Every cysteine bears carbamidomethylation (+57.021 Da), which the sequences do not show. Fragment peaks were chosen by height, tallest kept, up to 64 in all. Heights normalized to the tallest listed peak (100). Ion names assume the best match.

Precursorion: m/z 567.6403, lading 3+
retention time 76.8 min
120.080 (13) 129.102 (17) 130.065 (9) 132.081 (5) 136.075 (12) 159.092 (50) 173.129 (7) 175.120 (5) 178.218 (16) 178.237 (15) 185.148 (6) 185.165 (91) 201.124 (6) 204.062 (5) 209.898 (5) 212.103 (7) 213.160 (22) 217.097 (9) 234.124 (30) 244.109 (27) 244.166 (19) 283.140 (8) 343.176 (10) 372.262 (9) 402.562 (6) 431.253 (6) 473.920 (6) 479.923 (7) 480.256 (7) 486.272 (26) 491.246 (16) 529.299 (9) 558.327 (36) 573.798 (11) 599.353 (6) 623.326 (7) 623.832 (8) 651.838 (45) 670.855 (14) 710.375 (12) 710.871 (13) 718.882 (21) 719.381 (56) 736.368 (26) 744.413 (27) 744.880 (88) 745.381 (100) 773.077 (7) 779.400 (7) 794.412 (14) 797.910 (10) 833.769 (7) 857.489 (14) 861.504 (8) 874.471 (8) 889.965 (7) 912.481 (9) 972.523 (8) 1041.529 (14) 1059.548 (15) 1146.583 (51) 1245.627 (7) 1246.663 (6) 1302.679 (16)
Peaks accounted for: y2 (244.17), y3 (372.26), y5 (558.33), y6 (744.41), y7 (857.49), y8 (972.52), y9 (1059.55), y10 (1146.58), y10 2+ (573.80), y11 2+ (623.33), y12 (1302.68), y12 2+ (651.84), y13 2+ (744.88), y14 2+ (794.41), b2 (213.16), y1-H2O (129.10), y9-H2O (1041.53), y13-NH3 2+ (736.37), a2 (185.17), int. WG (244.11), int. VWG (343.18), immonium W (159.09), y11 2+ 13C (623.83), y13 2+ 13C (745.38)
First choice: LVWGVSSDLWGEKPK
ID confidence: very high, 99%
PTMs: none
Formula: C80H121N19O22
Monoisotopic mass: 1699.8934 Da
Precursor mass error: +3.4 ppm
Backbone bonds with an ion: 12 of 14
Protein match: Complement C3 (C3, Q2UVX4)
Residues: 1601-1615
Protein's organism: Bos taurus
Order not shown by the fragments: G11-E12, P14-K15

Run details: The sample material stems from Mus musculus. Conditions of this sample: strain: MIN6; material: small extracellular vesicles from beta cells. The protein sample was treated with trypsin for digestion. The instrument was Orbitrap Fusion Lumos, and the fragmentation method was HCD.